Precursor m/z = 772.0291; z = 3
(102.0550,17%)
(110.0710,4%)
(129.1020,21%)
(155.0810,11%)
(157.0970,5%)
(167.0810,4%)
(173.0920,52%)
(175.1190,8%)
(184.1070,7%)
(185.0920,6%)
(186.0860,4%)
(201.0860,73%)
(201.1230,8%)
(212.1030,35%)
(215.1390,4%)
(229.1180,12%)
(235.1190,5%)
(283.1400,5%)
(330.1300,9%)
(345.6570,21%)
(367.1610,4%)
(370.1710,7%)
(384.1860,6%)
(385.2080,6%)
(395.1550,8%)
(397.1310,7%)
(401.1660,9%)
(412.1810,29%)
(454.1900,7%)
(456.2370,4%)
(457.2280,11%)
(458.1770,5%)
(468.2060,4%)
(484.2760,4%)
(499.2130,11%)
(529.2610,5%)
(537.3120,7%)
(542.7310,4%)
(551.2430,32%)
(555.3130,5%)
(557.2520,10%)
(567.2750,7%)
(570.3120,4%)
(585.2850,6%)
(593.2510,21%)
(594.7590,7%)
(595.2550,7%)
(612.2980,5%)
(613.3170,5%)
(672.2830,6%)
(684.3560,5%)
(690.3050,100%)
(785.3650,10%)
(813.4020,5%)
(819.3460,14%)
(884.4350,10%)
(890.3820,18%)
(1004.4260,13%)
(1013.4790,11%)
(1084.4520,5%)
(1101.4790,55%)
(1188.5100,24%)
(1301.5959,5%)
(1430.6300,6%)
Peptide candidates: {"AEEAGVDLVEISPNAEPPVC(+119.00)R": "strong"}
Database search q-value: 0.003 | Protein match: Translation initiation factor IF-3 (infC, P0A709) | Residues: 46-66 | Neutral mass: 2313.065 Da
Matched peaks:
m/z 175.1190: y1
m/z 397.1310: y2
m/z 593.2510: y4
m/z 690.3050: y5
m/z 345.6570: y5 2+
m/z 819.3460: y6
m/z 890.3820: y7
m/z 1004.4260: y8
m/z 1101.4790: y9
m/z 551.2430: y9 2+
m/z 1188.5100: y10
m/z 594.7590: y10 2+
m/z 1301.5959: y11
m/z 1430.6300: y12
m/z 201.0860: b2
m/z 330.1300: b3
m/z 401.1660: b4
m/z 557.2520: b6
m/z 672.2830: b7
m/z 785.3650: b8
m/z 884.4350: b9
m/z 1013.4790: b10
m/z 1084.4520: y9-NH3
m/z 542.7310: y9-NH3 2+
m/z 173.0920: a2
m/z 529.2610: a6
m/z 129.1020: internal GV-CO
m/z 157.0970: internal GV
m/z 167.0810: internal SP-H2O
m/z 184.1070: internal PN-CO
m/z 185.0920: internal SP
m/z 186.0860: internal NA
m/z 201.1230: internal IS
m/z 212.1030: internal PN
m/z 229.1180: internal DL
m/z 283.1400: internal PNA
m/z 370.1710: internal SPNA
m/z 385.2080: internal GVDL
m/z 412.1810: internal PNAE
m/z 457.2280: internal DLVE
m/z 102.0550: imm E
m/z 595.2550: y10 2+ isotope

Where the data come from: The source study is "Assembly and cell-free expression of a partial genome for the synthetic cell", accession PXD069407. PURE reactions (37 °C, 16 h) digested overnight with trypsin in ammonium bicarbonate; nano-LC C18 (50 cm, 105 min gradient) on Q Exactive Plus, data-dependent top-10 HCD. Conditions of this sample: material: cell-free expression reaction (PURE system); time: 16 h at 37 °C; extract: tryptic digest. Digested with trypsin.